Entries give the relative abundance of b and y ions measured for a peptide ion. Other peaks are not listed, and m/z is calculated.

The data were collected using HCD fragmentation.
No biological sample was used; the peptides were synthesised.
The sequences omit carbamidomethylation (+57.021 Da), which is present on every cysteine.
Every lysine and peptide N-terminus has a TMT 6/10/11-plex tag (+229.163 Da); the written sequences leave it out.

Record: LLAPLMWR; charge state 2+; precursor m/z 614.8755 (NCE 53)
175.119; 68 [y1+]
343.254; 100 [b1+]
361.198; 10 [y2+]
456.338; 69 [b2+]
492.239; 4 [y3+]
527.375; 70 [b3+]
605.323; 1 [y4+]
624.428; 5 [b4+]
702.376; 4 [y5+]
737.512; 4 [b5+]
773.413; 2 [y6+]
886.497; 2 [y7+]

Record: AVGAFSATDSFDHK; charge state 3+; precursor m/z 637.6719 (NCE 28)
257.171; 75 [y2++]
301.207; 11 [b1+]
314.684; 32 [y3++]
376.276; 65 [y1+]
388.219; 28 [y4++]
400.276; 11 [b2+]
431.735; 100 [y5++]
457.297; 5 [b3+]
489.248; 18 [y6++]
513.335; 63 [y2+]
528.334; 23 [b4+]
539.772; 24 [y7++]
575.291; 6 [y8++]
628.362; 59 [y3+]
675.403; 32 [b5+]
692.341; 4 [y10++]
756.370; 9 [y12++]
762.435; 44 [b6+]
768.370; 19 [b13++]
775.430; 16 [y4+]
805.904; 7 [y13++]
833.472; 24 [b7+]
862.462; 16 [y5+]
934.520; 8 [b8+]
977.489; 16 [y6+]
1049.547; 34 [b9+]
1078.537; 10 [y7+]
1136.578; 10 [b10+]
1283.647; 4 [b11+]
1398.674; 17 [b12+]

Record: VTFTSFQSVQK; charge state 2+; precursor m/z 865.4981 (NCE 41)
329.239; 100 [b1+]
376.276; 69 [y1+]
430.286; 57 [b2+]
504.334; 42 [y2+]
577.355; 29 [b3+]
603.403; 12 [y3+]
678.402; 29 [b4+]
690.435; 23 [y4+]
765.434; 30 [b5+]
818.493; 11 [y5+]
912.503; 13 [b6+]
965.562; 8 [y6+]
1040.561; 17 [b7+]
1052.594; 7 [y7+]
1127.593; 10 [b8+]
1153.641; 5 [y8+]
1226.662; 2 [b9+]
1354.720; 2 [b10+]
1401.758; 3 [y10+]

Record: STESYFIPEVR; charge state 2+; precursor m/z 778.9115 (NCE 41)
175.119; 83 [y1+]
274.187; 100 [y2+]
317.202; 25 [b1+]
403.230; 3 [y3+]
418.250; 12 [b2+]
500.283; 44 [y4+]
547.292; 36 [b3+]
613.367; 10 [y5+]
634.325; 73 [b4+]
760.435; 9 [y6+]
797.388; 82 [b5+]
923.499; 8 [y7+]
944.456; 50 [b6+]
1010.531; 18 [y8+]
1057.540; 11 [b7+]
1139.573; 5 [y9+]
1240.621; 6 [y10+]
1283.636; 1 [b9+]

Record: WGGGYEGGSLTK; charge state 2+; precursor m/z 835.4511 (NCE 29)
376.276; 66 [y1+]
416.250; 92 [b1+]
473.271; 23 [b2+]
477.323; 41 [y2+]
587.314; 11 [b4+]
590.407; 21 [y3+]
734.461; 20 [y5+]
750.377; 37 [b5+]
791.482; 100 [y6+]
879.420; 69 [b6+]
920.525; 25 [y7+]
993.463; 12 [b8+]
1080.495; 23 [b9+]
1083.588; 20 [y8+]
1140.610; 20 [y9+]
1193.579; 31 [b10+]
1197.631; 23 [y10+]
1254.653; 99 [y11+]
1294.627; 24 [b11+]

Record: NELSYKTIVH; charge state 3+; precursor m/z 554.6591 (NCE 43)
156.077; 100 [y1+]
255.145; 10 [y2+]
344.213; 11 [b1+]
473.256; 47 [b2+]
586.340; 21 [b3+]
597.350; 42 [b6++]
647.874; 29 [b7++]
673.372; 23 [b4+]
704.416; 5 [b8++]
836.435; 6 [b5+]

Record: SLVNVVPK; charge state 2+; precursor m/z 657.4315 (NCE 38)
317.202; 20 [b1+]
376.276; 8 [y1+]
430.286; 26 [b2+]
473.328; 100 [y2+]
529.355; 20 [b3+]
572.397; 17 [y3+]
643.398; 32 [b4+]
671.465; 5 [y4+]
742.466; 35 [b5+]
785.508; 10 [y5+]
841.534; 33 [b6+]
884.577; 5 [y6+]
997.661; 2 [y7+]

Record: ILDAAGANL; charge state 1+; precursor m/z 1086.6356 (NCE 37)
246.145; 2 [y2+]
343.254; 47 [b1+]
456.338; 20 [b2+]
571.365; 100 [b3+]
642.402; 33 [b4+]
713.440; 18 [b5+]
770.461; 19 [b6+]
841.498; 7 [b7+]
955.541; 3 [b8+]

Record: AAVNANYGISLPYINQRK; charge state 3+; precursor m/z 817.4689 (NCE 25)
301.207; 11 [b1+]
372.244; 11 [b2+]
471.313; 22 [b3+]
574.343; 44 [y7++]
674.401; 11 [y9++]
759.454; 11 [y11++]
770.436; 22 [b6+]
933.499; 22 [b7+]
990.547; 44 [y15++]
1040.081; 11 [y16++]
1075.600; 22 [y17++]
1147.678; 100 [y7+]
1303.721; 11 [b11+]
1347.795; 11 [y9+]

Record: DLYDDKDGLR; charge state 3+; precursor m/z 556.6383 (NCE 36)
175.119; 24 [y1+]
345.224; 58 [y3+]
409.258; 29 [y5++]
458.281; 11 [b2+]
460.251; 2 [y4+]
466.772; 31 [y6++]
524.285; 2 [y7++]
604.832; 6 [b6++]
605.817; 4 [y8++]
621.345; 6 [b3+]
662.345; 100 [b7++]
690.856; 28 [b8++]
736.371; 21 [b4+]
747.398; 19 [b9++]
851.398; 18 [b5+]

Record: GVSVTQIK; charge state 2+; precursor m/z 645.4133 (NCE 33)
287.192; 25 [b1+]
376.276; 100 [y1+]
386.260; 50 [b2+]
473.292; 33 [b3+]
489.360; 35 [y2+]
572.361; 44 [b4+]
617.418; 21 [y3+]
673.408; 22 [b5+]
718.466; 53 [y4+]
801.467; 41 [b6+]
817.534; 17 [y5+]
904.567; 36 [y6+]
914.551; 33 [b7+]
1003.635; 7 [y7+]

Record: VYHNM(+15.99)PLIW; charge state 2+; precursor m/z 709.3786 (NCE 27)
205.097; 2 [y1+]
318.181; 5 [y2+]
329.239; 1 [b1+]
372.206; 8 [b4++]
445.723; 46 [b5++]
492.302; 2 [b2+]
494.250; 13 [b6++]
528.318; 10 [y4+]
550.792; 100 [b7++]
607.334; 55 [b8++]
629.361; 7 [b3+]
743.404; 8 [b4+]
890.439; 19 [b5+]
1100.576; 2 [b7+]

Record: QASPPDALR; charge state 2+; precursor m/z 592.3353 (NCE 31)
175.119; 50 [y1+]
288.203; 3 [y2+]
358.229; 33 [b1+]
359.240; 93 [y3+]
429.266; 26 [b2+]
474.267; 2 [y4+]
516.298; 64 [b3+]
571.320; 8 [y5+]
668.373; 31 [y6+]
755.405; 24 [y7+]
825.430; 100 [b6+]
826.442; 65 [y8+]
896.468; 39 [b7+]
1009.552; 22 [b8+]

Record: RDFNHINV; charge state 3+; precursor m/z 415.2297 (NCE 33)
118.086; 3 [y1+]
232.129; 6 [y2+]
251.153; 2 [b2++]
381.708; 20 [b4++]
450.238; 100 [b5++]
501.298; 2 [b2+]
506.780; 9 [b6++]
563.801; 9 [b7++]
762.410; 7 [b4+]
899.469; 4 [b5+]